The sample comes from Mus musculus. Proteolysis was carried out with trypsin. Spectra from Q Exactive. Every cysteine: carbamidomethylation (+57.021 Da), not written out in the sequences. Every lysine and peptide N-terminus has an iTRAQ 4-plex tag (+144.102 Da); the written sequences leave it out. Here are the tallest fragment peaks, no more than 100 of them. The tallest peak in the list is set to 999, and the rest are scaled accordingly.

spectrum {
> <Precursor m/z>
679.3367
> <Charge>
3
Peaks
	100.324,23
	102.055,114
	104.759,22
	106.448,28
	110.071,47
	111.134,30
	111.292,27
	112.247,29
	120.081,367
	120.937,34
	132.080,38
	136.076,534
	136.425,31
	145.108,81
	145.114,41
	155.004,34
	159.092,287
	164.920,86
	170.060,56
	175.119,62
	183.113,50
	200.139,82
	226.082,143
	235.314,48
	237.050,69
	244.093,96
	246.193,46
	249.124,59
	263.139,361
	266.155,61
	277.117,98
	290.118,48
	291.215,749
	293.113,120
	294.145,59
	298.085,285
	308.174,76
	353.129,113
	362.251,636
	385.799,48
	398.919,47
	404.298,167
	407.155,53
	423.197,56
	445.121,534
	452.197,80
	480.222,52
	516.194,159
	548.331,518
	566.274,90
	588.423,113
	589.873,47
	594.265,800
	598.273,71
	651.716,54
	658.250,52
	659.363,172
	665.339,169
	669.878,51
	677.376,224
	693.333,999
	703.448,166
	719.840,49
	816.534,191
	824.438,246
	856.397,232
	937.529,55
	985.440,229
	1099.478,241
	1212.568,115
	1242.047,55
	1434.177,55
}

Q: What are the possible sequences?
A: YDGNVYENLFEWAK (0.99)

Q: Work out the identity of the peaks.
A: b5 (693.333); b4 (594.265); y1 (291.215); y2 (362.251); Imm-Y (136.076); y3 (548.331); Imm-F (120.081); int VY (263.139); Imm-W (159.092); y5 (824.438); b8 (1099.478); b6 (856.397); b7 (985.440); y4 (677.376); y4-H2O (659.363); a5 (665.339); int EN-H2O (226.082); int YE (293.113); b9 (1212.568); Imm-E (102.055); int FE (277.117); int EN (244.093); a4 (566.274); intact tag (145.108); b1 (308.174); y3-NH3++ (266.155); int FE-CO (249.124); b2 (423.197); y6 (937.529); int YEN (407.155); b3 (480.222)

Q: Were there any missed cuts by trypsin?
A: Missed sites: 0.

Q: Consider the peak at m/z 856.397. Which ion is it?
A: m/z 856.397 is b6: the first 6 residues (YDGNVY), charge 1+.

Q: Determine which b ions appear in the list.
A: b1, b2, b3, b4, b5, b6, b7, b8 and b9.

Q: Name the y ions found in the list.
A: y1, y2, y3, y4, y5 and y6.